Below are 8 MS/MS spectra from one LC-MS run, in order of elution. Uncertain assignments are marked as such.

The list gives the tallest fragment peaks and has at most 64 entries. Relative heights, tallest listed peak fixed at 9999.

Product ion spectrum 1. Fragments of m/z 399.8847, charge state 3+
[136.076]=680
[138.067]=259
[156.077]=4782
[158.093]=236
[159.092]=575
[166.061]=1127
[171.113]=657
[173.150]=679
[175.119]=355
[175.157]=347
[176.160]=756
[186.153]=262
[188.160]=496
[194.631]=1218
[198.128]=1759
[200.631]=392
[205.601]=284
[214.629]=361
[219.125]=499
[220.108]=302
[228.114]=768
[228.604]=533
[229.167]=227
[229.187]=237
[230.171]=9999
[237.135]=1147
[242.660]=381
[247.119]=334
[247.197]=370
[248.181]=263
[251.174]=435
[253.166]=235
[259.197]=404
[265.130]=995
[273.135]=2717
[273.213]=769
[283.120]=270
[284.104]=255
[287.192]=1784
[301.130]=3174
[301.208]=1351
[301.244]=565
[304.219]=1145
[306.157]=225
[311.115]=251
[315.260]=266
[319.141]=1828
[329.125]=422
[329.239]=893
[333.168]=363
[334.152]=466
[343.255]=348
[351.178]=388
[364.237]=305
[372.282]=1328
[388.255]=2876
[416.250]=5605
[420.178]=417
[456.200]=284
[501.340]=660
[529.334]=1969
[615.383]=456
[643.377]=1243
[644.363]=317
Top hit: (+229.16)-WLNVHYH - almost certain
Monoisotopic mass: 1196.6294 Da | Neutral mass: 1196.632 Da | Specificity: one end was not made by the enzyme
Fragment matches:
- y1, 156.077
- y2, 319.141
- y3, 456.200
- y3++, 228.604
- b1, 416.250
- b2, 529.334
- b3, 643.377
- y1-H2O, 138.067
- y2-H2O, 301.130
- a1, 388.255
- a2, 501.340
- a3, 615.383
- int NVH, 351.178
- imm(Y), 136.076
- imm(W), 159.092
- tag ion, 230.171

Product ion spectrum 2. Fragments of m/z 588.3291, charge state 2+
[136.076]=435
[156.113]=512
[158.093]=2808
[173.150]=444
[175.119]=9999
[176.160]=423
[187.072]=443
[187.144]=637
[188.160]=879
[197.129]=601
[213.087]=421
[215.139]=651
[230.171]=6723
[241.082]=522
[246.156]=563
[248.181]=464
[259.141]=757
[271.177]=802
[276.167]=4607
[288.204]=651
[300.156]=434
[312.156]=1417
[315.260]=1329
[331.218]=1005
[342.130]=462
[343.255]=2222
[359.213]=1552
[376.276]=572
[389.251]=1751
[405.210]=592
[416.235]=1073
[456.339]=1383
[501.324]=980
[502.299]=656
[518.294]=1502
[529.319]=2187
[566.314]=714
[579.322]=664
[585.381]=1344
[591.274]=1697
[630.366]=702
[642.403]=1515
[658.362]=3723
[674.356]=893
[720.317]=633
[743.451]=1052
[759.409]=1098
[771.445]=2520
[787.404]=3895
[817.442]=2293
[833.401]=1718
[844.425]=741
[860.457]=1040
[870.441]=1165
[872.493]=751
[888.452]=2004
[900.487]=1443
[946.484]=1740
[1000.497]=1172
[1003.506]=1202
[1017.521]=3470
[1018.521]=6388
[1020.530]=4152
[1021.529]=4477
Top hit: (+229.16)-EGLEETLR - highly likely
Monoisotopic mass: 1174.6397 Da | Neutral mass: 1174.644 Da
Fragment matches:
- y1, 175.119
- y2, 288.204
- y3, 389.251
- y4, 518.294
- y7, 817.442
- b1, 359.213
- b2, 416.235
- b3, 529.319
- b4, 658.362
- b5, 787.404
- b6, 888.452
- y1-NH3, 158.093
- y2-NH3, 271.177
- b6-H2O, 870.441
- a1, 331.218
- a3, 501.324
- a4, 630.366
- a5, 759.409
- a6, 860.457
- p-H2O++, 579.322
- int GLE, 300.156
- tag ion, 230.171
Further peaks fit a co-eluting peptide: (+229.16)-LLEGEETR [z=2] - y2 276.167, y3 405.210, b2 456.339, b3 585.381, y5 591.274, b4 642.403, y6 720.317, b5 771.445, y7 833.401, b6 900.487

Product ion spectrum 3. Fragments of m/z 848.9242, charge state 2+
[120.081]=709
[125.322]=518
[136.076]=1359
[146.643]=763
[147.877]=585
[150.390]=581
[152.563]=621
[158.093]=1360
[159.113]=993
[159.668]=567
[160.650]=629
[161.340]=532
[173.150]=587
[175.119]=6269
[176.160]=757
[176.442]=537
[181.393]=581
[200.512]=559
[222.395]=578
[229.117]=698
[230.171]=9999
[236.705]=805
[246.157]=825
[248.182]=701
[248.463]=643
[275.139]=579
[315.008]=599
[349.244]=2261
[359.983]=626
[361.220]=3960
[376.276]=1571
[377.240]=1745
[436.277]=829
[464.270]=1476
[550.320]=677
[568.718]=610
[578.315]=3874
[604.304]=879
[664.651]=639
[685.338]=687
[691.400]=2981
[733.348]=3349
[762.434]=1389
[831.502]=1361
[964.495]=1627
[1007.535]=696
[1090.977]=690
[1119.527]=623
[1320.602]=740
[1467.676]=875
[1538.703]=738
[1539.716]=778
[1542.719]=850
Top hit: (+229.16)-FSNLASDEQDSVR - almost certain
Monoisotopic mass: 1695.8267 Da | Neutral mass: 1695.834 Da | Specificity: one end was not made by the enzyme
Fragment matches:
- y1, 175.119
- y3, 361.220
- y5, 604.304
- y6, 733.348
- y10, 1119.527
- y12, 1320.602
- b1, 377.240
- b2, 464.270
- b3, 578.315
- b4, 691.400
- b5, 762.434
- b7, 964.495
- y1-NH3, 158.093
- a1, 349.244
- a2, 436.277
- a3, 550.320
- imm(F), 120.081
- tag ion, 230.171

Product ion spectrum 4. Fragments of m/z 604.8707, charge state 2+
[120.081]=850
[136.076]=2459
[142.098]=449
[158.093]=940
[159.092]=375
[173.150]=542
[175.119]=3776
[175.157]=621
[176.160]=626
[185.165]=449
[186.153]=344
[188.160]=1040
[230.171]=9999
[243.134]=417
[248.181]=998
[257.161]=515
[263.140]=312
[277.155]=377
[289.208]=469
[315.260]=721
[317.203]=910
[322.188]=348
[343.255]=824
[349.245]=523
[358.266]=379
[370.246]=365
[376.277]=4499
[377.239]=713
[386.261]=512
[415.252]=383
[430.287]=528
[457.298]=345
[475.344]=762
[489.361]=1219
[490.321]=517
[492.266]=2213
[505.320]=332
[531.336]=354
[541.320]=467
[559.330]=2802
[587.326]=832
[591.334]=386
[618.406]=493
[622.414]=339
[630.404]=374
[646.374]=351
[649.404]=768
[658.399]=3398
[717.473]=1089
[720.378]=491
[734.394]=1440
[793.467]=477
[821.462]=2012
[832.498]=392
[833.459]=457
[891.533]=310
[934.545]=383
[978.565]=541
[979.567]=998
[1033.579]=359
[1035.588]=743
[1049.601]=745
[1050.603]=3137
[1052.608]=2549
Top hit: (+229.16)-SLEVYLVR picked at isotope +1 - almost certain
Monoisotopic mass: 1206.7175 Da | Neutral mass: 1207.727 Da (M+1 peak)
Fragment matches:
- y1, 175.119
- y5, 649.404
- y7, 891.533
- b1, 317.203
- b2, 430.287
- b3, 559.330
- b4, 658.399
- b5, 821.462
- b6, 934.545
- y1-NH3, 158.093
- y2-NH3, 257.161
- y3-NH3, 370.246
- b3-H2O, 541.320
- a1, 289.208
- a3, 531.336
- a4, 630.404
- a5, 793.467
- imm(Y), 136.076
- tag ion, 230.171

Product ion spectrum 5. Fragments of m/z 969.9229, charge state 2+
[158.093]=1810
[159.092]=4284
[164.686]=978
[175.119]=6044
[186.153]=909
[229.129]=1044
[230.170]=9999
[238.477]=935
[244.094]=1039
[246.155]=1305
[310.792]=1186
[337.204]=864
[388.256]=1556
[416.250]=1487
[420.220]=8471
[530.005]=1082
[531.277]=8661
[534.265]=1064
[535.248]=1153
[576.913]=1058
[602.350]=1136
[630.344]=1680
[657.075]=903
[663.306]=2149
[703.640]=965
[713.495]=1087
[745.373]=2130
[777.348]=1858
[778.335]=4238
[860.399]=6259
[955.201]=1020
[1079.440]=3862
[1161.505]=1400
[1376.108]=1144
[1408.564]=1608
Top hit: (+229.16)-WDVDDWDN(+0.98)ENSSAR - about even / (+229.16)-WDVDDWDNEN(+0.98)SSAR - about even
Positional isomers that this scan does not fully resolve.
Neutral mass: 1937.831 Da
Fragment matches for the leading candidate:
- y1, 175.119
- y2, 246.155
- y4, 420.220
- y5, 534.265
- y6, 663.306
- y7, 778.335
- y9, 1079.440
- y12, 1408.564
- b1, 416.250
- b2, 531.277
- b3, 630.344
- b4, 745.373
- b5, 860.399
- b7, 1161.505
- y1-NH3, 158.093
- y2-NH3, 229.129
- a1, 388.256
- a3, 602.350
- int EN, 244.094
- imm(W), 159.092
- tag ion, 230.170

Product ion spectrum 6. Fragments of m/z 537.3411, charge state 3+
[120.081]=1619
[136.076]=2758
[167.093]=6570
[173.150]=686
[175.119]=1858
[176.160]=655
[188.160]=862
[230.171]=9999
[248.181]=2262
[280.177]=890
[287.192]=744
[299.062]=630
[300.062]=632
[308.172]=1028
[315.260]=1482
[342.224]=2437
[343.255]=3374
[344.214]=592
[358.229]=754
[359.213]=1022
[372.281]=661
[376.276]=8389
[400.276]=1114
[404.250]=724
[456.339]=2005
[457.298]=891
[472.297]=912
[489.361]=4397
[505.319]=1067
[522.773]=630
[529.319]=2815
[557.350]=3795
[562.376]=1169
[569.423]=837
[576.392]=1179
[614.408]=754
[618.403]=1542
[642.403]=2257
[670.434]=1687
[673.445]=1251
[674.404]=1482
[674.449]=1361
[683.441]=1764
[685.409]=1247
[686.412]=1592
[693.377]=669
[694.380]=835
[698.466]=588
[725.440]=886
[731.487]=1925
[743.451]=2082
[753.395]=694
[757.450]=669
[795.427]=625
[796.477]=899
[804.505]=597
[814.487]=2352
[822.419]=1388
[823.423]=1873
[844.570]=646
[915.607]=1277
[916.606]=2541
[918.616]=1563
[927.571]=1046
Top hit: (+229.16)-ELGITALH(+57.02)IK(+229.16) - highly likely
Monoisotopic mass: 1608.9969 Da | Neutral mass: 1609.001 Da
Fragment matches:
- y1, 376.276
- y2, 489.361
- y3, 683.441
- y3++, 342.224
- b1, 359.213
- b2, 472.297
- b3, 529.319
- b4, 642.403
- b5, 743.451
- b6, 814.487
- b7, 927.571
- b5-H2O, 725.440
- b6-H2O, 796.477
- a4, 614.408
- tag ion, 230.171

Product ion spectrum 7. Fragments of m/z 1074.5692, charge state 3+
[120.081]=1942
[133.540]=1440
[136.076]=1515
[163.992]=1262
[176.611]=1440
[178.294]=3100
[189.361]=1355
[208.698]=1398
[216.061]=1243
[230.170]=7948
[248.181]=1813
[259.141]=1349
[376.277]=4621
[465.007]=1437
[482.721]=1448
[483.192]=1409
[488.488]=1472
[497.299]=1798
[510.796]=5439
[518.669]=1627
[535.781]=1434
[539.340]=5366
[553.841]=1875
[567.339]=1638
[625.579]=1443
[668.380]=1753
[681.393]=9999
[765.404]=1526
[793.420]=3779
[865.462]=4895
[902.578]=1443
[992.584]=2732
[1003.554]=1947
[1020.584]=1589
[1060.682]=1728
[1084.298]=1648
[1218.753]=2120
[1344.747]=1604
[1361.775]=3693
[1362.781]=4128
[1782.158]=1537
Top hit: (+229.16)-FNRYPLIIDPSGQATEFIM(+15.99)NEYK(+229.16) picked at isotope +1 - more likely than not / (+229.16)-FNRYPLIIDP(+15.99)SGQATEFIMNEYK(+229.16) picked at isotope +1 - less likely
Positional isomers that this scan does not fully resolve.
Neutral mass: 3220.686 Da (M+1 peak)
Fragment matches for the leading candidate:
- y1, 376.277
- y2, 539.340
- y3, 668.380
- b6, 1020.584
- b6++, 510.796
- b7++, 567.339
- b9, 1361.775
- b9++, 681.393
- y4-NH3, 765.404
- y5-CH4SO, 865.462
- b4-NH3, 793.420
- b6-NH3, 1003.554
- b9-NH3, 1344.747
- a6, 992.584
- imm(F), 120.081
- imm(Y), 136.076
- tag ion, 230.170
- b9 isotope, 1362.781

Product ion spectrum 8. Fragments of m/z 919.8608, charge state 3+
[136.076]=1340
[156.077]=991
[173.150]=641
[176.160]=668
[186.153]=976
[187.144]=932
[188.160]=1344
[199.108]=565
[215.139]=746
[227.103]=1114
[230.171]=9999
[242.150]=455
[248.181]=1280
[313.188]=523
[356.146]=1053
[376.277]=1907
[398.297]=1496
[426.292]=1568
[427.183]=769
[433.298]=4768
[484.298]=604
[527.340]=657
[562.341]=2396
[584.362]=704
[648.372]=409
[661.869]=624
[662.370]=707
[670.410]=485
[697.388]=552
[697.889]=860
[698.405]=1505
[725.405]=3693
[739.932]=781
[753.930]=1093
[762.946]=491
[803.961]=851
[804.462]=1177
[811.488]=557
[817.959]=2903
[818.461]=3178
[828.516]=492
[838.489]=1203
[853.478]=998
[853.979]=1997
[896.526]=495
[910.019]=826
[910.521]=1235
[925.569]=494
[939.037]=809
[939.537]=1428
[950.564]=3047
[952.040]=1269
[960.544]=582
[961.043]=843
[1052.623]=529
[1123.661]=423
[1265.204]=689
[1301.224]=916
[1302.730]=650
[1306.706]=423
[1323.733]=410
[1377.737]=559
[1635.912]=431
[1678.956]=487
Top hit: (+229.16)-PVTGNLRPEEALQALTIYEGK(+229.16) - almost certain
Monoisotopic mass: 2756.5478 Da | Neutral mass: 2756.561 Da
Fragment matches:
- y1, 376.277
- y2, 433.298
- y3, 562.341
- y4, 725.405
- y5, 838.489
- y6, 939.537
- y7, 1052.623
- y8, 1123.661
- b2, 426.292
- b3, 527.340
- b4, 584.362
- b5, 698.405
- b6, 811.488
- b7++, 484.298
- b10++, 661.869
- b11++, 697.388
- b12++, 753.930
- b13++, 817.959
- b14++, 853.478
- b15++, 910.019
- b16++, 960.544
- b7-NH3, 950.564
- a2, 398.297
- a5, 670.410
- int LT-CO, 187.144
- int PE-CO, 199.108
- int LT, 215.139
- int PE, 227.103
- int LQ, 242.150
- int ALQ, 313.188
- int PEE, 356.146
- int PEEA, 427.183
- imm(Y), 136.076
- tag ion, 230.171
- b10++ isotope, 662.370
- b11++ isotope, 697.889
- b13++ isotope, 818.461
- b14++ isotope, 853.979
- b15++ isotope, 910.521
- b16++ isotope, 961.043

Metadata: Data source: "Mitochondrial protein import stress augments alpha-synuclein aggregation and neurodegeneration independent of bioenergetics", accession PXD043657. The sample derives from Mus musculus. Mouse model of Parkinson disease expressing A53T alpha-synuclein was compared with the same model carrying a mild mitochondrial protein import clogger (Ant1 mutant). Detergent-insoluble fractions of spinal cord were analysed by TMT proteomics to find co-aggregating mitochondrial proteins. The sample: material: spinal cord, Triton X-100 insoluble fraction; extract: 0.5% Triton X-100 insoluble fraction. Digested with trypsin. Measured on Orbitrap Fusion Lumos.